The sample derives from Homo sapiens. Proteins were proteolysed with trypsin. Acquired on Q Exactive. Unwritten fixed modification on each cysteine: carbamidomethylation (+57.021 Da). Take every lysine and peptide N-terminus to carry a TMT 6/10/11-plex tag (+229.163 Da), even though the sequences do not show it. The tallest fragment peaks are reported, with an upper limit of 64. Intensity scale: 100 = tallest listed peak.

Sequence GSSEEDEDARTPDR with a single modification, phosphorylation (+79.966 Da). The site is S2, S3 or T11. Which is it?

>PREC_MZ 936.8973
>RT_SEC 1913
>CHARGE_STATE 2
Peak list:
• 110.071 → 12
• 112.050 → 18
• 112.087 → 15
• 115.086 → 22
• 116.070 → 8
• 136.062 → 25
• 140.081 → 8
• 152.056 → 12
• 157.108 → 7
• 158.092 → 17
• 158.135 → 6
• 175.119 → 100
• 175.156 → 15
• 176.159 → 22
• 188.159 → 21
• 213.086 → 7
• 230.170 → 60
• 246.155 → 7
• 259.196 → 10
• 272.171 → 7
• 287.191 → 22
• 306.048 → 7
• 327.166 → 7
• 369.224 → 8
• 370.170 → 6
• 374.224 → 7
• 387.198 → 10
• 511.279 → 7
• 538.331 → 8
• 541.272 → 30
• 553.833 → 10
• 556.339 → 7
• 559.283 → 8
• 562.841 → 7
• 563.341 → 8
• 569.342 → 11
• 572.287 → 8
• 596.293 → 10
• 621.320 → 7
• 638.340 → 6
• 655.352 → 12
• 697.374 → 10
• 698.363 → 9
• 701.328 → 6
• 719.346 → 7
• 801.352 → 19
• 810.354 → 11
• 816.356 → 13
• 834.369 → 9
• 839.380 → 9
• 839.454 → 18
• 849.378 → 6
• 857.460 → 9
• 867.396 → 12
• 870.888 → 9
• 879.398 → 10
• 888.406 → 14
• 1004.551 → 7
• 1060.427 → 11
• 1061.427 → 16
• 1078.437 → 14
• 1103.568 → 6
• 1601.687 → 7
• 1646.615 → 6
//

The peptide is GSSEEDEDART(ph)PDR; the site is T11. There is a fit between b5 at 719.346, b6 at 834.369 and b8 at 1078.437 and T11, and none between b5 at 719.346, b6 at 834.369 and b8 at 1078.437 and S3. A modification at T11 accounts for b2 at 374.224, b6 at 834.369 and b8 at 1078.437, whereas one at S2 does not.

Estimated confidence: near certain
Peak assignments:
* 175.119 = y1
* 230.170 = cleaved tag
* 287.191 = b1
* 158.092 = y1-NH3
* 112.087 = immonium R-NH3
* 1078.437 = b8
* 816.356 = b6-H2O
* 1060.427 = b8-H2O
* 387.198 = y3
* 697.374 = y6-H3PO4
* 259.196 = a1
* 834.369 = b6
* 572.287 = b4-H2O
* 157.108 = y1-H2O
* 374.224 = b2
* 719.346 = b5
* 370.170 = y3-NH3
* 701.328 = b5-H2O